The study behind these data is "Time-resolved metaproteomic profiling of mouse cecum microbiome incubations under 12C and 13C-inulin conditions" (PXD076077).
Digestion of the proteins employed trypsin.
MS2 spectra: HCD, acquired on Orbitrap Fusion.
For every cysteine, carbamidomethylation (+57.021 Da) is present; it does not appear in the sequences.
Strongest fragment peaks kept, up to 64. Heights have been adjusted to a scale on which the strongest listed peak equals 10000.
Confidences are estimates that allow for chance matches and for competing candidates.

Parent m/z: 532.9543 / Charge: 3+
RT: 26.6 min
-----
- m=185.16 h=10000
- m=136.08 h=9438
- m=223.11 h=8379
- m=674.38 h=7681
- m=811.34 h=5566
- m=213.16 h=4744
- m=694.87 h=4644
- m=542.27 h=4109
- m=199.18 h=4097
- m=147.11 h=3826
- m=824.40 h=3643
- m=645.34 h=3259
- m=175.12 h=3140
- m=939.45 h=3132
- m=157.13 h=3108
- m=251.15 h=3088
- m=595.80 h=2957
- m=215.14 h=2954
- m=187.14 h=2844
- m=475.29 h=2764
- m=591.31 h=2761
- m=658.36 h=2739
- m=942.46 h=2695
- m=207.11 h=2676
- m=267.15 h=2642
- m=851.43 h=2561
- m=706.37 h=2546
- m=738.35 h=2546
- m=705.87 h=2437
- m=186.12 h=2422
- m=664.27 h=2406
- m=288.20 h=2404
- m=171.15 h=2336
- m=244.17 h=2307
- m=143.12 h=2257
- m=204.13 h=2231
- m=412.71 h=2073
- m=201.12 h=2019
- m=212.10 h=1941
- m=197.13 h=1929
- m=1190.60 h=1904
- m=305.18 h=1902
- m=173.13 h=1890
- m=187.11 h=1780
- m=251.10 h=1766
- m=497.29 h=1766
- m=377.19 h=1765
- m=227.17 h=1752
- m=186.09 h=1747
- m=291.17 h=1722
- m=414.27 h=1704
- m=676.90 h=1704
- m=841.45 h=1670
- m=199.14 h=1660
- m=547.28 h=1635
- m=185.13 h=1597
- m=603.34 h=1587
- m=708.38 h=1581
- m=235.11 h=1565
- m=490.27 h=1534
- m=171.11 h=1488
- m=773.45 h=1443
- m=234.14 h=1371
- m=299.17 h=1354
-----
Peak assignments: y1 = 147.11; y2 = 234.14; y3 = 305.18; y5 = 475.29; y6 = 603.34; y7 = 674.38; y8 = 773.45; b2 = 251.15; b4 = 542.27; b6++ = 377.19; b7 = 824.40; b7++ = 412.71; y4-NH3++ = 201.12; internal VAQ = 299.17; Y immonium = 136.08
Candidate: LHYQPNAVAQGLASK, probability 0.99
Modified residues: none
Elemental formula: C71H113N21O21
Calculated monoisotopic mass: 1595.8420 Da
Cleavages seen: 10 of 14
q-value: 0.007
Precursor neutral mass: 1595.841 Da